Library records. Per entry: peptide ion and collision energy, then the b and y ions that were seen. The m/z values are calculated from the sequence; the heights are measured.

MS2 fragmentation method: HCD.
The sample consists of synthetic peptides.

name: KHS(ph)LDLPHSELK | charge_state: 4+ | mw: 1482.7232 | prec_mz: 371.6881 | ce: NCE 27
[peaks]
m_z 133.584 h 3 ion b(2)++ / m_z 147.113 h 24 ion y(1) / m_z 217.083 h 9 ion b(3)++ / m_z 260.197 h 31 ion y(2) / m_z 266.161 h 8 ion b(2)
m_z 307.169 h 20 ion y(5)++ / m_z 331.139 h 12 ion b(5)++ / m_z 336.827 h 4 ion b(8)+++ / m_z 355.695 h 100 ion y(6)++ / m_z 365.838 h 3 ion b(9)+++
m_z 387.681 h 5 ion b(6)++ / m_z 389.239 h 3 ion y(3) / m_z 408.852 h 3 ion b(10)+++ / m_z 412.237 h 13 ion y(7)++ / m_z 436.207 h 3 ion b(7)++
m_z 452.550 h 3 ion y(11)+++ / m_z 469.751 h 17 ion y(8)++ / m_z 476.271 h 42 ion y(4) / m_z 504.737 h 4 ion b(8)++ / m_z 526.293 h 2 ion y(9)++
m_z 612.774 h 2 ion b(10)++ / m_z 613.330 h 22 ion y(5) / m_z 661.271 h 7 ion b(5) / m_z 710.383 h 28 ion y(6) / m_z 774.355 h 7 ion b(6)
m_z 823.467 h 2 ion y(7)
END

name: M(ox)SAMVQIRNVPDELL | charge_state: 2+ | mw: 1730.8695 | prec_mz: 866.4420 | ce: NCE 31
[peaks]
m_z 132.102 h 7 ion y(1) / m_z 235.075 h 66 ion b(2) / m_z 245.186 h 13 ion y(2) / m_z 306.112 h 64 ion b(3) / m_z 374.229 h 3 ion y(3)
m_z 437.152 h 28 ion b(4) / m_z 467.236 h 1 ion b(8)++ / m_z 524.257 h 16 ion b(9)++ / m_z 536.221 h 12 ion b(5) / m_z 573.792 h 14 ion b(10)++
m_z 586.308 h 62 ion y(5) / m_z 622.318 h 2 ion b(11)++ / m_z 664.279 h 6 ion b(6) / m_z 679.831 h 4 ion b(12)++ / m_z 685.377 h 3 ion y(6)
m_z 744.353 h 13 ion b(13)++ / m_z 777.363 h 5 ion b(7) / m_z 800.895 h 4 ion b(14)++ / m_z 933.464 h 6 ion b(8) / m_z 955.521 h 27 ion y(8)
m_z 1047.507 h 12 ion b(9) / m_z 1068.605 h 20 ion y(9) / m_z 1146.576 h 100 ion b(10) / m_z 1196.663 h 40 ion y(10) / m_z 1295.732 h 30 ion y(11)
m_z 1358.656 h 5 ion b(12) / m_z 1426.772 h 23 ion y(12) / m_z 1487.698 h 12 ion b(13) / m_z 1497.809 h 9 ion y(13) / m_z 1584.841 h 2 ion y(14)
END

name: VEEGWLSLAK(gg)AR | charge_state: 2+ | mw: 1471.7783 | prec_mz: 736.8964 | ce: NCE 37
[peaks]
m_z 175.119 h 16 ion y(1) / m_z 229.118 h 31 ion b(2) / m_z 246.156 h 6 ion y(2) / m_z 358.161 h 4 ion b(3) / m_z 415.182 h 5 ion b(4)
m_z 488.294 h 9 ion y(3) / m_z 559.331 h 26 ion y(4) / m_z 601.262 h 3 ion b(5) / m_z 672.415 h 23 ion y(5) / m_z 714.346 h 2 ion b(6)
m_z 759.447 h 100 ion y(6) / m_z 872.531 h 83 ion y(7) / m_z 1058.611 h 17 ion y(8) / m_z 1115.632 h 29 ion y(9) / m_z 1227.637 h 2 ion b(10)
m_z 1244.675 h 21 ion y(10) / m_z 1373.717 h 4 ion y(11)
END

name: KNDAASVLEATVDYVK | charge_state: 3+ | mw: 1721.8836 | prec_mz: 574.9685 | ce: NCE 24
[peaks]
m_z 147.113 h 10 ion y(1) / m_z 246.181 h 4 ion y(2) / m_z 294.143 h 1 ion b(6)++ / m_z 343.677 h 10 ion b(7)++ / m_z 362.697 h 5 ion y(6)++
m_z 398.216 h 5 ion y(7)++ / m_z 400.219 h 23 ion b(8)++ / m_z 409.245 h 6 ion y(3) / m_z 429.209 h 4 ion b(4) / m_z 462.737 h 4 ion y(8)++
m_z 464.740 h 25 ion b(9)++ / m_z 500.246 h 15 ion b(5) / m_z 519.279 h 15 ion y(9)++ / m_z 524.271 h 20 ion y(4) / m_z 550.783 h 6 ion b(11)++
m_z 587.278 h 21 ion b(6) / m_z 623.340 h 27 ion y(5) / m_z 657.830 h 2 ion b(13)++ / m_z 686.347 h 100 ion b(7) / m_z 724.388 h 48 ion y(6)
m_z 788.896 h 1 ion b(15)++ / m_z 795.425 h 55 ion y(7) / m_z 799.431 h 30 ion b(8) / m_z 924.467 h 43 ion y(8) / m_z 928.473 h 16 ion b(9)
m_z 999.511 h 3 ion b(10) / m_z 1037.551 h 9 ion y(9)
END

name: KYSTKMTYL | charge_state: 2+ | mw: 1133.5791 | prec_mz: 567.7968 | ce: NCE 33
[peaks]
m_z 132.102 h 35 ion y(1) / m_z 292.166 h 35 ion b(2) / m_z 295.165 h 100 ion y(2) / m_z 379.198 h 12 ion b(3) / m_z 396.213 h 8 ion y(3)
m_z 420.718 h 12 ion b(7)++ / m_z 480.245 h 54 ion b(4) / m_z 502.250 h 23 ion b(8)++ / m_z 527.253 h 8 ion y(4) / m_z 608.340 h 38 ion b(5)
m_z 655.348 h 35 ion y(5) / m_z 739.381 h 27 ion b(6) / m_z 756.396 h 19 ion y(6) / m_z 840.428 h 46 ion b(7) / m_z 843.428 h 81 ion y(7)
m_z 1003.492 h 19 ion b(8) / m_z 1006.491 h 62 ion y(8)
END

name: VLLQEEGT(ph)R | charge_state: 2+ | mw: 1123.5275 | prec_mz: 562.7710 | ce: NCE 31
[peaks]
m_z 175.119 h 12 ion y(1) / m_z 213.160 h 100 ion b(2) / m_z 326.244 h 11 ion b(3) / m_z 400.153 h 5 ion y(6)++ / m_z 413.154 h 5 ion y(3)
m_z 454.302 h 3 ion b(4) / m_z 456.695 h 8 ion y(7)++ / m_z 542.197 h 9 ion y(4) / m_z 583.345 h 2 ion b(5) / m_z 671.240 h 26 ion y(5)
m_z 799.298 h 11 ion y(6) / m_z 912.382 h 60 ion y(7) / m_z 1025.466 h 10 ion y(8)
END

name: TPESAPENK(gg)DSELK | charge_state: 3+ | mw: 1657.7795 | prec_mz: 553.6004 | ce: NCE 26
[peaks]
m_z 147.113 h 33 ion y(1) / m_z 199.108 h 29 ion b(2) / m_z 260.197 h 55 ion y(2) / m_z 328.150 h 16 ion b(3) / m_z 474.243 h 14 ion y(7)++
m_z 476.271 h 29 ion y(4) / m_z 486.219 h 50 ion b(5) / m_z 587.291 h 55 ion y(9)++ / m_z 591.298 h 100 ion y(5) / m_z 712.315 h 27 ion b(7)
m_z 730.847 h 21 ion y(12)++ / m_z 826.358 h 13 ion b(8) / m_z 833.436 h 32 ion y(6) / m_z 947.479 h 19 ion y(7) / m_z 1173.575 h 14 ion y(9)
END

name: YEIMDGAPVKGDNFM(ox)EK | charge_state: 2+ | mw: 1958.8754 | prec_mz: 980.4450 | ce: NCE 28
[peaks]
m_z 293.113 h 64 ion b(2) / m_z 406.197 h 45 ion b(3) / m_z 652.265 h 18 ion b(5) / m_z 654.816 h 45 ion y(12)++ / m_z 684.302 h 18 ion y(5)
m_z 712.330 h 18 ion y(13)++ / m_z 777.850 h 27 ion y(14)++ / m_z 780.323 h 18 ion b(7) / m_z 834.392 h 45 ion y(15)++ / m_z 856.351 h 27 ion y(7)
m_z 984.445 h 27 ion y(8) / m_z 1180.567 h 100 ion y(10) / m_z 1276.588 h 18 ion b(12) / m_z 1308.625 h 27 ion y(12) / m_z 1423.652 h 18 ion y(13)
END